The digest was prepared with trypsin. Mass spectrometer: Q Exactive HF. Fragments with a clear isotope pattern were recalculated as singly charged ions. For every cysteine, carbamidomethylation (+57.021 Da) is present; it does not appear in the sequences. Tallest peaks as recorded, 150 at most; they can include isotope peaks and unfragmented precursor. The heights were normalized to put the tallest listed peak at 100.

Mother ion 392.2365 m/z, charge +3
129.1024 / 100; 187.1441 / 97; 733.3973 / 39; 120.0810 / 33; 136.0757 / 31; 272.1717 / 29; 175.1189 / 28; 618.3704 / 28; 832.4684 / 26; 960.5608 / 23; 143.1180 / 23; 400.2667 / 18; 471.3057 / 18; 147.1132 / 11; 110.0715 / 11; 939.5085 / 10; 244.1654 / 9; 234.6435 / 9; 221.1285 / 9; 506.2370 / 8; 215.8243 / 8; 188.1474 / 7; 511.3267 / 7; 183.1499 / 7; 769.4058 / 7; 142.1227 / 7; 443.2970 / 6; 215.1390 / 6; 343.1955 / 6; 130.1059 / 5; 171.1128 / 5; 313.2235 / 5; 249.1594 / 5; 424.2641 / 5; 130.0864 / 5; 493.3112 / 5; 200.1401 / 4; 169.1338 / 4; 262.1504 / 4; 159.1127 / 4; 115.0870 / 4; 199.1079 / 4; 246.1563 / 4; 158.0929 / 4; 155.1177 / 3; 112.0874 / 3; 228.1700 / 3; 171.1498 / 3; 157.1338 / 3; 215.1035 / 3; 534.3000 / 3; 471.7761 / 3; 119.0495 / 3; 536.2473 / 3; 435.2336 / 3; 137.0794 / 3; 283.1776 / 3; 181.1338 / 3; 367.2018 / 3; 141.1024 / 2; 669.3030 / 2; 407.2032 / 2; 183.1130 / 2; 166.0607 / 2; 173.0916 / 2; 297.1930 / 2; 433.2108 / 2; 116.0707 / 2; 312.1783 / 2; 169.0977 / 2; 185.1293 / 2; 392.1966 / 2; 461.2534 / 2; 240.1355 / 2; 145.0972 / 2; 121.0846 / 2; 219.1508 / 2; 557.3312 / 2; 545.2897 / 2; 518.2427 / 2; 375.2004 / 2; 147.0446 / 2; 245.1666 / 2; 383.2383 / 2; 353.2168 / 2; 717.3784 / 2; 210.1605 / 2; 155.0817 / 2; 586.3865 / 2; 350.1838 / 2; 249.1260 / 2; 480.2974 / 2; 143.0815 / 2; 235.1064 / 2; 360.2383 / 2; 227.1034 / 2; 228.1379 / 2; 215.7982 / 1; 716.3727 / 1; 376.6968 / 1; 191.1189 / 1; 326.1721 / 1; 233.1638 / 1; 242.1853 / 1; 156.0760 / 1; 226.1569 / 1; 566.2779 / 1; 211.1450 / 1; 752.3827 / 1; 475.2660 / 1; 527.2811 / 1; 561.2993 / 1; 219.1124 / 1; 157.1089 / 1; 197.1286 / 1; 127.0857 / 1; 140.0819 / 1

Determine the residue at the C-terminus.
Arginine (R)

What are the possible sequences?
1. TIKVDFAKPR (prob. 0.99)

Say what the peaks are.
187.1441 is a2 | 733.3973 is y6 | 120.0810 is immonium F | 272.1717 is y2 | 175.1189 is y1 | 618.3704 is y5 | 832.4684 is y7 | 960.5608 is y8 | 400.2667 is y3 | 471.3057 is y4 | 188.1474 is a2 13C | 215.1390 is b2 | 343.1955 is internal KVD | 200.1401 is internal AK | 158.0929 is y1-NH3 | 112.0874 is immonium R-NH3 | 228.1700 is internal KV | 215.1035 is internal VD | 471.7761 is y8-H2O(2+) | 367.2018 is y6(2+) | 297.1930 is internal AKP | 433.2108 is internal VDFA | 121.0846 is immonium F 13C | 557.3312 is b5 | 383.2383 is y3-NH3 | 716.3727 is y6-NH3 | 191.1189 is internal FA-CO | 242.1853 is internal IK | 226.1569 is internal KP | 219.1124 is internal FA | 157.1089 is y1-H2O | 197.1286 is b2-H2O

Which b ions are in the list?
b2 and b5.

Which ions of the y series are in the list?
y1, y2, y3, y4, y5, y6, y7 and y8.

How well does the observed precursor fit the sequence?
The calculated value is m/z 392.2363, and the resulting error is +0.6 ppm.